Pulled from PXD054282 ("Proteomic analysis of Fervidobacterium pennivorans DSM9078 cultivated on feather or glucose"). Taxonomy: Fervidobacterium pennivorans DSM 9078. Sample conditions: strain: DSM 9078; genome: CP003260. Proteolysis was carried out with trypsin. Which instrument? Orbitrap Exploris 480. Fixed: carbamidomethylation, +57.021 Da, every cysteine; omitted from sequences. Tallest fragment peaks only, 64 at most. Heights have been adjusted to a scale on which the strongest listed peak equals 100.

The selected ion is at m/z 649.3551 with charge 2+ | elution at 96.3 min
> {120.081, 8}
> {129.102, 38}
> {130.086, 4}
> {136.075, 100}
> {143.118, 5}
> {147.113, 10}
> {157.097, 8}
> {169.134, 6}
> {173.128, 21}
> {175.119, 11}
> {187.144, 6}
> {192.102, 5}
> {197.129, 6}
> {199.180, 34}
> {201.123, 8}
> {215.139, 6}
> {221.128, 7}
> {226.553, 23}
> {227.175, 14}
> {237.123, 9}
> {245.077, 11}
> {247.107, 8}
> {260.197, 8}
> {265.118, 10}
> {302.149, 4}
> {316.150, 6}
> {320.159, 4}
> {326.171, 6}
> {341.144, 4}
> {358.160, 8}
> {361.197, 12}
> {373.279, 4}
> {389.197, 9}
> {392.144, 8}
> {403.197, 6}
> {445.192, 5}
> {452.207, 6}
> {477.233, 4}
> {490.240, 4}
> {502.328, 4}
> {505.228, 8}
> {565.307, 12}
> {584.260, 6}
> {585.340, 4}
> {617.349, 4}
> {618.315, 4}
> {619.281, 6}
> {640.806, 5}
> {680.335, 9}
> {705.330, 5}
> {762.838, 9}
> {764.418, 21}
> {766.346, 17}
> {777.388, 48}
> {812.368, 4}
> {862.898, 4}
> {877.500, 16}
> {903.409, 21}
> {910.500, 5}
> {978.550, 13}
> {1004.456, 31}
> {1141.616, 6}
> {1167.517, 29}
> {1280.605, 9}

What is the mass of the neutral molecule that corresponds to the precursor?
Neutral mass = 2 × (m/z − 1.00728) = 1296.696 Da.

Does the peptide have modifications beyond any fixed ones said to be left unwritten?
No.

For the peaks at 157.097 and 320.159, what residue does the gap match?
Spacing 163.062 -> tyrosine (Y), residue mass 163.063.

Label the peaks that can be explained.
120.081  immonium F
129.102  a2
130.086  y1-NH3
136.075  immonium Y
147.113  y1
157.097  b2
260.197  y2
302.149  b3-H2O
320.159  b3
358.160  internal DEI
373.279  y3
392.144  internal FDE
403.197  b4-H2O
477.233  internal TIFD
502.328  y4
505.228  internal IFDE
617.349  y5
764.418  y6
877.500  y7
978.550  y8
1141.616  y9

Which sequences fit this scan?
GVYTIFDEIIK [99%]

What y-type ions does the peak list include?
y1, y2, y3, y4, y5, y6, y7, y8 and y9.

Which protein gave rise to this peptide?
Uncharacterized protein (Ferpe_1333, H9UD17), residues 170 to 180.

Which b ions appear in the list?
b2 and b3.

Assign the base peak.
Peak m/z 136.075 -> immonium Y: the immonium ion of tyrosine.